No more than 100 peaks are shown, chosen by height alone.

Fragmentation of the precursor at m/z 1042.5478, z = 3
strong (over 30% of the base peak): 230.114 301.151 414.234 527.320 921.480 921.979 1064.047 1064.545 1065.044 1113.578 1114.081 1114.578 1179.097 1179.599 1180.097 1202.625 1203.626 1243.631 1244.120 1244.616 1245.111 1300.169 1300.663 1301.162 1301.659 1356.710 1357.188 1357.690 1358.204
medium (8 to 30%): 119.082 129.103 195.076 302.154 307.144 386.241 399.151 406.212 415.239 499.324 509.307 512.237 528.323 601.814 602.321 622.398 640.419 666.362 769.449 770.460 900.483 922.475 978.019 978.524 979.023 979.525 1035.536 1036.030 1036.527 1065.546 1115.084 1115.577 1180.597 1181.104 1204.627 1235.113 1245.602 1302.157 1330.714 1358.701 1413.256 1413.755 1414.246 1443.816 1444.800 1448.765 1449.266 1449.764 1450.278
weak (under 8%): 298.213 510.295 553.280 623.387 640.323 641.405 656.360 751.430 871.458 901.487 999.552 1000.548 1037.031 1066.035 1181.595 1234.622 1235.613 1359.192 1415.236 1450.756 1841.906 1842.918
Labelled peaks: 129.103 y1-H2O, 230.114 b2, 298.213 int. AIL, 301.151 b3, 302.154 b3 13C, 307.144 y2, 386.241 a4, 399.151 int. PDAD, 406.212 y3, 414.234 b4, 415.239 b4 13C, 499.324 a5, 509.307 b5-H2O, 510.295 b5-NH3, 512.237 int. PDADI, 527.320 b5, 528.323 b5 13C, 553.280 y4, 601.814 y10²⁺, 602.321 y10²⁺ 13C, 622.398 b6-H2O, 623.387 b6-NH3, 666.362 y5, 751.430 b7-H2O, 769.449 b7, 900.483 b8, 901.487 b8 13C, 921.480 y16²⁺, 921.979 y16²⁺ 13C, 922.475 y16²⁺ 13C2, 978.019 y17²⁺, 978.524 y17²⁺ 13C, 979.023 y17²⁺ 13C2, 979.525 y17²⁺ 13C3, 999.552 b9, 1000.548 b9 13C, 1035.536 y18²⁺, 1036.030 y18²⁺ 13C, 1036.527 y18²⁺ 13C2, 1037.031 y18²⁺ 13C3, 1064.047 y19²⁺, 1064.545 y19²⁺ 13C, 1065.044 y19²⁺ 13C2, 1065.546 y19²⁺ 13C3, 1113.578 y20²⁺, 1114.081 y20²⁺ 13C, 1114.578 y20²⁺ 13C2, 1115.084 y20²⁺ 13C3, 1179.097 y21²⁺, 1179.599 y21²⁺ 13C, 1180.097 y21²⁺ 13C2, 1180.597 y21²⁺ 13C3, 1202.625 y10, 1203.626 y10 13C, 1204.627 y10 13C2, 1234.622 y22-H2O²⁺, 1235.113 y22-H2O²⁺ 13C, 1235.613 y22-H2O²⁺ 13C2, 1243.631 y22²⁺, 1300.169 y23²⁺, 1300.663 y23²⁺ 13C, 1301.162 y23²⁺ 13C2, 1301.659 y23²⁺ 13C3, 1330.714 y11, 1356.710 y24²⁺, 1413.256 y25²⁺, 1413.755 y25²⁺ 13C, 1414.246 y25²⁺ 13C2, 1443.816 y12, 1448.765 y26²⁺, 1449.266 y26²⁺ 13C, 1449.764 y26²⁺ 13C2, 1450.278 y26²⁺ 13C3
Ranked matches: {"TQAILLEMVGDLPDADIKPPENVLFVC[+57.0215]K": 0.99}
Molecular formula: C140H229N33O43S2
Calculated mass: 3124.6188 Da
Error: +0.9 ppm
Backbone bonds with an ion: 18 of 27
Source protein: Peptidyl-prolyl cis-trans isomerase (Ppil4, D4AEG3)
Location: 219-246
Species: Rattus norvegicus
Neutral mass: 3124.622 Da
Order not shown by the fragments: T1-Q2, P13-D16, P19-V23, C27-K28

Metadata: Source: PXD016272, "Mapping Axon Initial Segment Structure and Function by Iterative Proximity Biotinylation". Taxon: Rattus norvegicus. Sample details: strain: Sprague-Dawley; material: primary hippocampal neurons; extract: streptavidin pull-down of biotinylated proteins. Digest: trypsin. The experiment used HCD for fragmentation.